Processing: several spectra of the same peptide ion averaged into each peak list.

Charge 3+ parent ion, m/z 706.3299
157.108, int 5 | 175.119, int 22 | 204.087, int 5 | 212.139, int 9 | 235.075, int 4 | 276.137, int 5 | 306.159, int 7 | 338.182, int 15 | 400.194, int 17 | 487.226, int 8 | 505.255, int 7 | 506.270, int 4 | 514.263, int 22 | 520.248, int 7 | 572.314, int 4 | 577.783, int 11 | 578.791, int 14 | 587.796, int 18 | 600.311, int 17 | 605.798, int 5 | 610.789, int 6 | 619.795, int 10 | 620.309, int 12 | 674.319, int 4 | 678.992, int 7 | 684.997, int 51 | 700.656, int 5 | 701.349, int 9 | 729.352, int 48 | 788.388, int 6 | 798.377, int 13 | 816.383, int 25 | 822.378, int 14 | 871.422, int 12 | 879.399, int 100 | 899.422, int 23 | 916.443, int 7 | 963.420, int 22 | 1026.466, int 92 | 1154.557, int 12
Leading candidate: RQDSLESM[Oxidation]KFGDSNTVMR
Est. probability: 99%
Elemental formula: C85H141N27O32S2
Peak assignments:
157.108 → y1-H2O
175.119 → y1
235.075 → int. SM[Oxidation]
276.137 → int. M[Oxidation]K
306.159 → y2
400.194 → b3
487.226 → b4
506.270 → y4
572.314 → a5
577.783 → y10++
600.311 → b5
610.789 → b10-H2O++
619.795 → b10++
684.997 → prec-CH4SO+++
700.656 → prec-NH3+++
701.349 → a6
729.352 → b6
788.388 → a7
798.377 → b7-H2O
816.383 → b7
822.378 → y7
879.399 → y8
899.422 → b8-CH4SO
963.420 → b8
1026.466 → y9
1154.557 → y10

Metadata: Species: Homo sapiens. Peptide fragmentation: HCD.